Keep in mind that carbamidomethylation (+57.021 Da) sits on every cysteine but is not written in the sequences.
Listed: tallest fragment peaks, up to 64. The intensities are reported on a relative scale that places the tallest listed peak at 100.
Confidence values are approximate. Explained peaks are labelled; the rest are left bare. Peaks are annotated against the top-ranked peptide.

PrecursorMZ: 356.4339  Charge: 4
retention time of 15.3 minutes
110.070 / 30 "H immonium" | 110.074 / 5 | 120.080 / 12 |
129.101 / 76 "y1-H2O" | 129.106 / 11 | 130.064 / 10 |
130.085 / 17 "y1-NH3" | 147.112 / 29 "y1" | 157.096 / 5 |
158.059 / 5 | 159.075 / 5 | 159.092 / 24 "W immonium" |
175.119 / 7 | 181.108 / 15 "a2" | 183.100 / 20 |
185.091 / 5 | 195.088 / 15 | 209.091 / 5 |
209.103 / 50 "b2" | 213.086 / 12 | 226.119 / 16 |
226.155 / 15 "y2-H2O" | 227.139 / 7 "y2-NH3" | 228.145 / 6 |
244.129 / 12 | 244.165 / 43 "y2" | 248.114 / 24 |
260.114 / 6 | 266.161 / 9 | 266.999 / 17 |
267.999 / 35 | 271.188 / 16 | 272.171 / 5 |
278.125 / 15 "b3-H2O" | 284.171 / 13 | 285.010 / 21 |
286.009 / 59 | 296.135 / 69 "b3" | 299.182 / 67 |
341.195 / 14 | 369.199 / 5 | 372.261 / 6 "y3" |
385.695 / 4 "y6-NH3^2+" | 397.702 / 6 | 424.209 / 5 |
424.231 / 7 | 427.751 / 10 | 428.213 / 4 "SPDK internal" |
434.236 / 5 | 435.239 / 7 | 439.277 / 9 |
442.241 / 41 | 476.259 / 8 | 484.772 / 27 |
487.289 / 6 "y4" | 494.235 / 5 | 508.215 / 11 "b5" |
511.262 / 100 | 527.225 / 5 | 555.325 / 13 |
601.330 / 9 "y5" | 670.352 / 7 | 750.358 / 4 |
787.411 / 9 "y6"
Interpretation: HASPDKWNDKPK
Assignment confidence: 99%
PTMs: none; Elemental formula: C63H95N19O19; Monoisotopic mass: 1421.7052 Da; Error: +0.9 ppm; Matched intensity: 39%; Protein: Chromosome alignment-maintaining phosphoprotein 1 (CHAMP1, Q96JM3); Protein positions: 85-96; Measured neutral mass: 1421.706 Da

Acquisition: Organism: Homo sapiens. Sample details: clinical group: histologically normal; time: adult; material: ovary; extract: basic reversed-phase peptide fractionation; method: basic reversed-phase fractionation, LTQ Orbitrap Elite; fraction: 18. Proteolysis: trypsin. Precursor fragmentation: HCD.